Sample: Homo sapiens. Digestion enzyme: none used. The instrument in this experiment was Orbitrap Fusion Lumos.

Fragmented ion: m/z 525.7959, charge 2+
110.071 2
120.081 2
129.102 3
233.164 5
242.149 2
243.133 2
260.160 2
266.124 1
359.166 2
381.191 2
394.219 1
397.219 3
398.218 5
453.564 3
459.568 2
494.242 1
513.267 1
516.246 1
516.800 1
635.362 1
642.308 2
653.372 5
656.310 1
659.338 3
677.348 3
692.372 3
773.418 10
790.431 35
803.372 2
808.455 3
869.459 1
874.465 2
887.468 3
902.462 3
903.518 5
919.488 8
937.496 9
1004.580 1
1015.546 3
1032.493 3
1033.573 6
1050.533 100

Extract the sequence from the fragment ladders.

For precursor m/z 525.7959 and charge 2+: neutral mass 1049.577 Da.

y series | from C-terminus | start H2O + H+ (19.018):
y2 260.160: +241.142 = a gap that could be L/I + Q
y3 397.219: +137.059 = H
y5 653.372: +256.153 = a gap that could be K + Q
y6 790.431: +137.059 = H
y7 903.518: +113.087 = L/I
Interval from the last y ion to the full peptide (MH+): 147.07 = F

b ladder (N-terminus first), start = proton (1.007):
b ion 398.218: +397.211 = residues left unassigned
b ion 919.488: +521.270 = residues left unassigned
The gap from the last b ion to the whole peptide (MH+, less water) is 113.09, which corresponds to L/I

Joining the ladders at b 919.488 and y 260.160: 128.06 = Q

Putting the steps together: FLH<gap 256.153>HQL. This is not a full sequence. Mass does not tell L from I, so L stands for either.

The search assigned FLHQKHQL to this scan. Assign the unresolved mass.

256.153 Da is QK, whose residues add up to 256.154.
Peptide mass: 1049.577 Da (calculated).

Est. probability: 0.99
Identified fragments:
110.071: imm(H)
120.081: imm(F)
233.164: a2+
242.149: y2-H2O+
243.133: y2-NH3+
260.160: y2+
394.219: int. HQK
397.219: y3+
398.218: b3+
653.372: y5+
773.418: b6-H2O+
790.431: y6+
902.462: b7-NH3+
903.518: y7+
919.488: b7+